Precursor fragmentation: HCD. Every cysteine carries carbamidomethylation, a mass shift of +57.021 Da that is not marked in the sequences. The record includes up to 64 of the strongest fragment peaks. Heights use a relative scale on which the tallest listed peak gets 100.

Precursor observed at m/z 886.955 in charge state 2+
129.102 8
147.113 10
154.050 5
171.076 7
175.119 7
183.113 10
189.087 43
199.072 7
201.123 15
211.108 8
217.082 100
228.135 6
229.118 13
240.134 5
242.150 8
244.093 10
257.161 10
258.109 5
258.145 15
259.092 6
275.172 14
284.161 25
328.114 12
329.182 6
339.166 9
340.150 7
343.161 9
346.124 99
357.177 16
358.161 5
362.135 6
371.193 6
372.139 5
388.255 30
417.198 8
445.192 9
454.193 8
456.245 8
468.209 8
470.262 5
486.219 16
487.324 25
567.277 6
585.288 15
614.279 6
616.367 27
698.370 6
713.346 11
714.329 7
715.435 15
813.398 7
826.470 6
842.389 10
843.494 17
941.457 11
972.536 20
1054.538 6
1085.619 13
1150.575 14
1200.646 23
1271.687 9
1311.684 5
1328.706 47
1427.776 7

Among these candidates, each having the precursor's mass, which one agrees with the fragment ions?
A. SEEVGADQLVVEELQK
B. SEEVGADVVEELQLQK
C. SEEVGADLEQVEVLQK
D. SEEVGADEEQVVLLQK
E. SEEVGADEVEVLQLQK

C, namely SEEVGADLEQVEVLQK.

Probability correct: 99%
Matched peaks:
mz,ion
129.102,y1-H2O
147.113,y1
189.087,a2
199.072,b2-H2O
201.123,int(EV-CO)
211.108,int(EV-H2O)
217.082,b2
228.135,int(QV)
229.118,int(EV)
242.150,int(LQ)
244.093,int(GAD)
257.161,y2-H2O
258.109,int(EQ)
258.145,y2-NH3
259.092,int(EE)
275.172,y2
328.114,b3-H2O
339.166,int(EQV-H2O)
340.150,int(EEV-H2O)
343.161,int(VGAD)
346.124,b3
357.177,int(EQV)
358.161,int(EEV)
371.193,int(LEQ)
388.255,y3
417.198,a4
445.192,b4
456.245,int(QVEV)
470.262,int(LEQV)
486.219,int(DLEQ)
487.324,y4
616.367,y5
715.435,y6
826.470,y7-NH3
843.494,y7
972.536,y8
1085.619,y9
1200.646,y10
1271.687,y11
1311.684,y12-NH3
1328.706,y12
1427.776,y13